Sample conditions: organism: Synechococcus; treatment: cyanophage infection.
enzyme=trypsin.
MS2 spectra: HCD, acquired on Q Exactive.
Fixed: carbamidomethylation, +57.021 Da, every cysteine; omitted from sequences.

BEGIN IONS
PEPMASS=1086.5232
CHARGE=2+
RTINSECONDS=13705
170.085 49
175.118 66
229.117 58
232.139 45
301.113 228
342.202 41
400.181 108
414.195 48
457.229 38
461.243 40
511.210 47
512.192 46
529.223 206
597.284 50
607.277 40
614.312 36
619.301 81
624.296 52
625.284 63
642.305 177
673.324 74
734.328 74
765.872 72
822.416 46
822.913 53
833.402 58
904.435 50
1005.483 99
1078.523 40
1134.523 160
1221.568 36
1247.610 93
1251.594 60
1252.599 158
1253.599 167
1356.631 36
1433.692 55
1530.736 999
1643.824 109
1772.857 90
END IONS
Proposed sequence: DGQVELPWLETAVDSEVER (0.99)
PTMs: none
Theoretical neutral mass: 2171.0382 Da
Matched intensity: 81%
Cleavages seen: 13 of 18
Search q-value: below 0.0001
Labelled peaks: 175.118 y_1, 619.301 y_5, 734.328 y_6, 833.402 y_7, 904.435 y_8, 1005.483 y_9, 1134.523 y_10, 1247.610 y_11, 1433.692 y_12, 1530.736 y_13, 765.872 y_13^2+, 1643.824 y_14, 822.416 y_14^2+, 1772.857 y_15, 301.113 b_3, 400.181 b_4, 529.223 b_5, 642.305 b_6, 511.210 b_5-H2O, 512.192 b_5-NH3, 624.296 b_6-H2O, 625.284 b_6-NH3, 1251.594 b_11-NH3, 614.312 a_6, 229.117 internal VE, 342.202 internal VEL, 414.195 internal GQVE, 822.913 y_14^2+ iso1